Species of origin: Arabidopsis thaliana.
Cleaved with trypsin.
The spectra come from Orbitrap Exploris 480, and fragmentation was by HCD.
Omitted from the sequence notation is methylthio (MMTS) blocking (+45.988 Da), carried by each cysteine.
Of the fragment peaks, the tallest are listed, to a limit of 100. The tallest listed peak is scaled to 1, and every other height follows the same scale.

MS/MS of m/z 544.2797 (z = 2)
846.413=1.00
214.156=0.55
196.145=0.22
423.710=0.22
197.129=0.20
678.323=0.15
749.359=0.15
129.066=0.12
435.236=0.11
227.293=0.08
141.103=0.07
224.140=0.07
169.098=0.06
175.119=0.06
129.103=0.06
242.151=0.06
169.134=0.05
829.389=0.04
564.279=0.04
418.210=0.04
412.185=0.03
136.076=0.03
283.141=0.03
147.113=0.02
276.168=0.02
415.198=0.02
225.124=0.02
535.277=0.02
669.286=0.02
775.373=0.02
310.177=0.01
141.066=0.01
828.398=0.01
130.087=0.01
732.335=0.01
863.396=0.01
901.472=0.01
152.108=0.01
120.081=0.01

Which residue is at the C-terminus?
R = arginine.

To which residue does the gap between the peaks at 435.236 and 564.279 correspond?
The match is glutamate (E): gap 129.043, residue mass 129.043.

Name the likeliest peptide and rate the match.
{"QIPANEPYR": "firm"}

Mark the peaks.
imm. Y (136.08); internal PA-CO (141.10); internal PA (169.10); y1 (175.12); a2 (214.16); b2-H2O (224.14); b2-NH3 (225.12); b2 (242.15); internal PAN (283.14); internal PANE (412.19); y7-NH3++ (415.20); y3-NH3 (418.21); y7++ (423.71); y3 (435.24); precursor-H2O++ (535.28); y4 (564.28); y5 (678.32); y6-NH3 (732.34); y6 (749.36); y7-H2O (828.40); y7-NH3 (829.39); y7 (846.41)